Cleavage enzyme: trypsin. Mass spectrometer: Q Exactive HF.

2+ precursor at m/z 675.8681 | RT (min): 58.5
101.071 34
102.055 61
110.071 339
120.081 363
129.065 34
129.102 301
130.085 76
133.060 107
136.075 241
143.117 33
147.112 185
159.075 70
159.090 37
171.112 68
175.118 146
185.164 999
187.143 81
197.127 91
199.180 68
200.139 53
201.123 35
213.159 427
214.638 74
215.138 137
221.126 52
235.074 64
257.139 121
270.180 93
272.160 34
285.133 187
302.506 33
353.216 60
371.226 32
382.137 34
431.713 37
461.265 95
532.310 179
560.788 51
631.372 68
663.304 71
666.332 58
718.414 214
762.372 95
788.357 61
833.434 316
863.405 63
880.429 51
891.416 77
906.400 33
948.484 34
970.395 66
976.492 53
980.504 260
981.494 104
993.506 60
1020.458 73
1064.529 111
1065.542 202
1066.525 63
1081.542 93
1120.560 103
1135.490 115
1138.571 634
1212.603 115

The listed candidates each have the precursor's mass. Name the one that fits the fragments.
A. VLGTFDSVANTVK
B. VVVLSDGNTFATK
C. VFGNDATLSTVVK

A. Compare the matched b and y ions: 12 for A, 1 for B and 1 for C.

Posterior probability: 99%
Peak assignments: imm. F = 120.081, y1-H2O = 129.102, y1-NH3 = 130.085, int. LG-CO = 143.117, y1 = 147.112, int. GT = 159.075, int. LG = 171.112, a2 = 185.164, int. TV = 201.123, b2 = 213.159, b3 = 270.180, int. LGT = 272.160, b4-H2O = 353.216, b4 = 371.226, y4 = 461.265, y5 = 532.310, y11-H2O 2+ = 560.788, y6 = 631.372, y7 = 718.414, y8 = 833.434, y9 = 980.504, y10-NH3 = 1064.529, y10 = 1081.542, y11-H2O = 1120.560, y11 = 1138.571